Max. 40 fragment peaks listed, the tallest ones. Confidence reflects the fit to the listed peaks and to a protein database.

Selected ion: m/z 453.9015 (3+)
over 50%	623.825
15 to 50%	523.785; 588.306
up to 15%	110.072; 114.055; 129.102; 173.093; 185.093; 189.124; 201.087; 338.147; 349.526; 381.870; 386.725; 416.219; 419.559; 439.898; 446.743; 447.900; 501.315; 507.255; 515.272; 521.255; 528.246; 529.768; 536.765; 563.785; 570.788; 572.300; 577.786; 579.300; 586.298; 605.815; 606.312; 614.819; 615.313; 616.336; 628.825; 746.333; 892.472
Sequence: [+42.0106]-AAEHHRDRGVLG (almost certain)
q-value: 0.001
Neutral mass: 1358.683 Da
Interpreted peaks: 623.825 is y11++ | 523.785 is y9++ | 588.306 is y10++ | 416.219 is y11+++ | 615.313 is y11-NH3++ | 114.055 is b1 | 110.072 is H immonium | 579.300 is y10-H2O++ | 515.272 is y9-NH3++ | 349.526 is y9+++ | 501.315 is y5 | 185.093 is b2 | 614.819 is y11-H2O++ | 892.472 is y8-NH3 | 386.725 is y7++ | 447.900 is precursor-H2O+++ | 189.124 is y2 | 446.743 is y8-NH3++ | 201.087 is AE internal | 338.147 is AEH internal | 528.246 is b9-NH3++ | 173.093 is AE-CO internal

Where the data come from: Organisms in this study: Hordeum vulgare subsp. vulgare and Komagataella phaffii. Sample preparation did not include digestion with a protease. Mass spectrometer Orbitrap Fusion Lumos, fragmentation HCD.